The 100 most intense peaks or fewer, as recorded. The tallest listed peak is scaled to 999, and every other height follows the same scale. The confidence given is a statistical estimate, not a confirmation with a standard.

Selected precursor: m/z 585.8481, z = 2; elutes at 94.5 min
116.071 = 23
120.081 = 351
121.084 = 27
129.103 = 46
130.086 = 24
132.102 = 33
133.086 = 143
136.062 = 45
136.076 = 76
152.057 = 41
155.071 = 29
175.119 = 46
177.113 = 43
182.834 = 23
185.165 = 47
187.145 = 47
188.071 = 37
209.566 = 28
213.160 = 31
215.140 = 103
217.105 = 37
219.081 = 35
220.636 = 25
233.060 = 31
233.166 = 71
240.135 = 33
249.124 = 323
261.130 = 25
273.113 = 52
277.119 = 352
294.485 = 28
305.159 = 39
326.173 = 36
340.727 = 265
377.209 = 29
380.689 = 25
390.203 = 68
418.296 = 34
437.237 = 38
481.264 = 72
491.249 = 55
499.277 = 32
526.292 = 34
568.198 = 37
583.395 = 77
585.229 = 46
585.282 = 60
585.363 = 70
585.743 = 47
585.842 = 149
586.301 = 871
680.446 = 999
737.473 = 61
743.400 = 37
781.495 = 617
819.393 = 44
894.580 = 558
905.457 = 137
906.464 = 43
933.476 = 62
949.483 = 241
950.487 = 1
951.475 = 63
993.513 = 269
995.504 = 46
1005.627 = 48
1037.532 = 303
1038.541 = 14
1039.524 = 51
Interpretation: FEITPPVVLR (confidence 0.99)
Mods: none; Molecular formula: C56H91N13O14; Error: +0.7 ppm; Cleavages seen: 5 of 9; Source protein: Nucleophosmin (NPM1, P06748); Residues: 92-101; Organism: Homo sapiens; Residues whose order the peaks leave open: F1-E2, P6-L9
Fragment ions:
imm(F) 120.081
imm(F) isotope 121.084
y1 175.119
internal-VL-CO 185.165
internal-IT-CO 187.145
internal-VL 213.160
internal-IT 215.140
a2 249.124
b2 277.119
y6++ 340.727
b3 390.203
b4 491.249
y5 583.395
y6 680.446
y7 781.495
y8 894.580

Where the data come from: Species sampled: Homo sapiens. Recorded for this sample: material: primary tumor tissue (colon); clinical group: colorectal adenocarcinoma; extract: HLA class I peptides (W6/32 immunoprecipitation). The spectra come from peptides that were not subjected to protease digestion. Measurements were performed with Orbitrap Ascend as the instrument.